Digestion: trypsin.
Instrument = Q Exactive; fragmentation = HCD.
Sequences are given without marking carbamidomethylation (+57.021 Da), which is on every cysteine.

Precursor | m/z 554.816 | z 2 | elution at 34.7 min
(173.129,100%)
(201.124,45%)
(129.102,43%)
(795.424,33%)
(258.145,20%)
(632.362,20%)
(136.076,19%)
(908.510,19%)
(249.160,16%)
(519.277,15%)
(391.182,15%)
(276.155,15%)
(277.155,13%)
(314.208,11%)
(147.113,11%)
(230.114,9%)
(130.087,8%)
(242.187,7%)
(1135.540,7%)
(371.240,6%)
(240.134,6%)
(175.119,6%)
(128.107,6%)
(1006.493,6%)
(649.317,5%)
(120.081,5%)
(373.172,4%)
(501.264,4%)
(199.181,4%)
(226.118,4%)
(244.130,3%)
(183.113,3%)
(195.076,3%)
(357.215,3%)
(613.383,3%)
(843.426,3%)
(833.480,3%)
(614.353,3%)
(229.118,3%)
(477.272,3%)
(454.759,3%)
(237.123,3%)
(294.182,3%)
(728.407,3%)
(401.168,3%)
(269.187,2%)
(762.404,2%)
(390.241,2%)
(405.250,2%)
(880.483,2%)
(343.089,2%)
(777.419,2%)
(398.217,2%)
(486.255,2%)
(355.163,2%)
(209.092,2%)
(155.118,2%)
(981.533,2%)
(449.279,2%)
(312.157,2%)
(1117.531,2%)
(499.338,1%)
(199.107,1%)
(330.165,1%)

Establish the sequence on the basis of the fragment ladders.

The precursor sits at m/z 554.816 with charge 2+, so the neutral mass is 1107.617 Da.

y series from the C-terminal end, starting value H2O + H+ (19.018):
y1 147.113: +128.095 = K
y2 276.155: +129.042 = E
y3 391.182: +115.027 = D
y4 519.277: +128.095 = K
y5 632.362: +113.085 = L/I
y6 795.424: +163.062 = Y
y7 908.510: +113.086 = L/I
Subtract the last y ion from the whole peptide (MH+): 200.11 = maybe L/I + S, or T + V; order not shown

From a start of one proton (1.007), the b ions read from the N-terminal end:
b2 201.124: +200.117 = maybe L/I + S, or T + V; order not shown
b3 314.208: +113.084 = L/I
b4 477.272: +163.064 = Y
b(n) 833.480: +356.208 = residues not identified by this step
Step from the final b ion to the whole peptide (MH+ - H2O): 257.13 = maybe A + W, or E + K, or R + T; order not shown

Sequence with mass gaps: (200.117 Da)LYLKDEK. Read L as L or I.

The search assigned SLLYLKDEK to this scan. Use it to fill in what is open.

The gap of 200.117 is SL, calculated 200.116.
Total: 1107.618 Da calculated, 1107.617 Da from the precursor.

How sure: 99%
Fragment annotation: y1 at 147.113 | y2 at 276.155 | y3 at 391.182 | y4 at 519.277 | y5 at 632.362 | y6 at 795.424 | y6²⁺ at 398.217 | y7 at 908.510 | y7²⁺ at 454.759 | b2 at 201.124 | b3 at 314.208 | b4 at 477.272 | b7 at 833.480 | y1-H2O at 129.102 | y1-NH3 at 130.087 | y2-H2O at 258.145 | y3-H2O at 373.172 | y4-H2O at 501.264 | y5-H2O at 614.353 | y6-H2O at 777.419 | b2-H2O at 183.113 | a2 at 173.129 | a4 at 449.279 | LK internal at 242.187 | KD internal at 244.130 | LY-CO internal at 249.160 | LY internal at 277.155 | LKD internal at 357.215 | LLY internal at 390.241 | YLK internal at 405.250 | LKDE internal at 486.255 | Imm-Y at 136.076